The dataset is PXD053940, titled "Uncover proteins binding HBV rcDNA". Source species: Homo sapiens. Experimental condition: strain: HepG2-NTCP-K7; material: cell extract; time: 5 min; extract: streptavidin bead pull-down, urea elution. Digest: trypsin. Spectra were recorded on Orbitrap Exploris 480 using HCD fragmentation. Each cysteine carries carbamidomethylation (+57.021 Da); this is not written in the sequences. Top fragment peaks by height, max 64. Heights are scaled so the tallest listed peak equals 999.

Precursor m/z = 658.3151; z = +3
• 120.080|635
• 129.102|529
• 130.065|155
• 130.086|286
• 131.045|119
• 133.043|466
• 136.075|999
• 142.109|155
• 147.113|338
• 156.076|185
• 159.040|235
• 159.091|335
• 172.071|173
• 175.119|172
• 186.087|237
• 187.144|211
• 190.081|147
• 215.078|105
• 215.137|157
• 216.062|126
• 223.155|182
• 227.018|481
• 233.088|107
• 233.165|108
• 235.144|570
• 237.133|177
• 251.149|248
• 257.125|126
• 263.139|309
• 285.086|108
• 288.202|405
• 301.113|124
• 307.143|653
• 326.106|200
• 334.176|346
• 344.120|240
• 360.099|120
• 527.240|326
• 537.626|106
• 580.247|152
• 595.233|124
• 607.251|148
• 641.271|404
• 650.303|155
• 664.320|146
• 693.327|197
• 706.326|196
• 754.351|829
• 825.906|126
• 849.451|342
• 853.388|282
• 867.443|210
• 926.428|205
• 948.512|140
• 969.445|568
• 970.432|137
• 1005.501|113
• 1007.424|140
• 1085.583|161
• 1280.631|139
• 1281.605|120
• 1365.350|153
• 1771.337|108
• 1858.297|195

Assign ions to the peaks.
147.113 = y1, 307.143 = y2, 641.271 = y5, 754.351 = y6, 867.443 = y7, 159.040 = b1, 216.062 = b2, 344.120 = b3, 580.247 = b5, 693.327 = b6, 969.445 = b8, 129.102 = y1-H2O, 130.086 = y1-NH3, 326.106 = b3-H2O, 131.045 = a1, 120.080 = F immonium, 133.043 = C(cam) immonium, 136.075 = Y immonium

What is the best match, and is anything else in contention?
- [+43.0058]-DGQVHLFEHILNGYCK (prob. 85%)
- other (prob. 15%)